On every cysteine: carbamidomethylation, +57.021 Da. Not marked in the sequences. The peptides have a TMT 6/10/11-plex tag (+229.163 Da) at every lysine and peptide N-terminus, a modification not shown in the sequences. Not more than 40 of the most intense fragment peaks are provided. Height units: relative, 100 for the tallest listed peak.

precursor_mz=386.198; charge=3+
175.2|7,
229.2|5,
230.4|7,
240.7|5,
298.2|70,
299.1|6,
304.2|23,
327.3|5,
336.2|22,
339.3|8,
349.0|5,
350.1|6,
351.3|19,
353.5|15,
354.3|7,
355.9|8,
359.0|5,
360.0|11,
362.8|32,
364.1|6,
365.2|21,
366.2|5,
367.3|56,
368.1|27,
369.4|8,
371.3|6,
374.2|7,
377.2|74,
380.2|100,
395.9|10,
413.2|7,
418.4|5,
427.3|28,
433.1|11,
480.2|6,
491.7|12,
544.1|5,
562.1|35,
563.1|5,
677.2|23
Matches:
  HLDEEER [0.60]
  LHDEEER [0.40]
Precursor neutral mass: 1155.572 Da
Fragment assignments, assuming the first: 175.2 is y1, 240.7 is b2^2, 298.2 is b3^2, 304.2 is y2, 362.8 is b4^2, 367.3 is b1, 380.2 is prec-H2O^3, 395.9 is y6^2, 427.3 is b5^2, 433.1 is y3, 480.2 is b2, 491.7 is b6^2, 562.1 is y4, 563.1 is y4 13C, 677.2 is y5

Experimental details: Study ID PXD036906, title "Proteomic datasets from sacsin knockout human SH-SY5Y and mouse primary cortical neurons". Derived from Mus musculus. Enzyme used for proteolysis: trypsin. Fragmentation | CID. Fragment m/z values are accurate only to about 0.5.